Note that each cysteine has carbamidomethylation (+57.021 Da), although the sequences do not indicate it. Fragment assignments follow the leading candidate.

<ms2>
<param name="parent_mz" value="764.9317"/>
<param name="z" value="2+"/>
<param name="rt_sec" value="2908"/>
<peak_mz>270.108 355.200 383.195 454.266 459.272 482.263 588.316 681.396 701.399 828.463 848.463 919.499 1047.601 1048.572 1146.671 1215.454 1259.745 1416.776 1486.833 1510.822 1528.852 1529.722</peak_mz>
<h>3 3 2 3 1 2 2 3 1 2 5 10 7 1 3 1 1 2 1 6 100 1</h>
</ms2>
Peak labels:
| m/z | ion |
|---|---|
| 459.272 | y4 |
| 588.316 | y5 |
| 701.399 | y6 |
| 848.463 | y7 |
| 919.499 | y8 |
| 1047.601 | y9 |
| 1146.671 | y10 |
| 1259.745 | y11 |
| 270.108 | b3 |
| 383.195 | b4 |
| 482.263 | b5 |
| 681.396 | b7 |
| 828.463 | b8 |
| 355.200 | a4 |
| 454.266 | a5 |
| 1528.852 | prec |
Interpretation: GPDIVKAFLERNGL
Chance of being right: 99%
Modified residues: none
Chemical formula: C69H113N19O20
Mass error: +5.2 ppm
Matched intensity: 92%
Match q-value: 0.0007
Measured neutral mass: 1527.849 Da
Order not fixed by the main ion series: G1-D3, R11-L14

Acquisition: Organism(s): Arabidopsis thaliana. Proteins were cut into peptides with chymotrypsin.